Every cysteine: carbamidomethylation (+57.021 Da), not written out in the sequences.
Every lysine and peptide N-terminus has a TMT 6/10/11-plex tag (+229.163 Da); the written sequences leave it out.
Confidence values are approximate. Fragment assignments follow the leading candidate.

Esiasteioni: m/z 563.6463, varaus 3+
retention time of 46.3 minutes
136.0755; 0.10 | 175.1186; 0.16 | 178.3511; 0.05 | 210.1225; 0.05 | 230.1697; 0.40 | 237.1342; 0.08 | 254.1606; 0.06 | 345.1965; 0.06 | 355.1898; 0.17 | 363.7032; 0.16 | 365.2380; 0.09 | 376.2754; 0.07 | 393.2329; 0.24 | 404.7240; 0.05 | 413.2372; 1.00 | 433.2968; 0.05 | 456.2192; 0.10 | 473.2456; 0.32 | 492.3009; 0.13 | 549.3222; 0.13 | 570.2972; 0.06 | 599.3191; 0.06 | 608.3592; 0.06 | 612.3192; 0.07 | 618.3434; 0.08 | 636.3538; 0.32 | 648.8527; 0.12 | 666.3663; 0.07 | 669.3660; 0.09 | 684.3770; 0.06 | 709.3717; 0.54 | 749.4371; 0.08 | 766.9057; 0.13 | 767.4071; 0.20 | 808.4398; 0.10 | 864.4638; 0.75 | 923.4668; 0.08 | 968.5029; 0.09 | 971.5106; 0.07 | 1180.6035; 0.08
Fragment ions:
175.1186 y1
473.2456 y4
363.7032 y6++
413.2372 y7++
599.3191 y11++
648.8527 y12++
393.2329 b1
492.3009 b2
549.3222 b3
636.3538 b4
749.4371 b5
864.4638 b6
456.2192 y4-NH3
612.3192 y5-NH3
709.3717 y6-NH3
355.1898 y6-NH3++
808.4398 y7-NH3
404.7240 y7-NH3++
923.4668 y8-NH3
1180.6035 y11-NH3
618.3434 b4-H2O
365.2380 a1
608.3592 a4
254.1606 internal-PR
136.0755 imm Y
230.1697 whole tag
Best candidate: YVGSLDVPRPNSR (99%)
Molecular formula: C71[13C]4H122N21[15N]O22
Share of listed intensity explained: 83%
Backbone bonds with an ion: 9 of 12
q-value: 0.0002

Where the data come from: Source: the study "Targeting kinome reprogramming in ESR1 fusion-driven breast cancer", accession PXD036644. The study covers Homo sapiens and Mus musculus. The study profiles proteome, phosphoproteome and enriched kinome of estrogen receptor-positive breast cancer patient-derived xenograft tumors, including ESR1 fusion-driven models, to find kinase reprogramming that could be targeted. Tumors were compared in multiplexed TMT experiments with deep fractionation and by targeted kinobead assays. Sample conditions: material: patient-derived xenograft tumor; clinical group: ER-positive breast cancer; fraction: 05. The digest was prepared with trypsin. These are HCD spectra acquired on LTQ Orbitrap.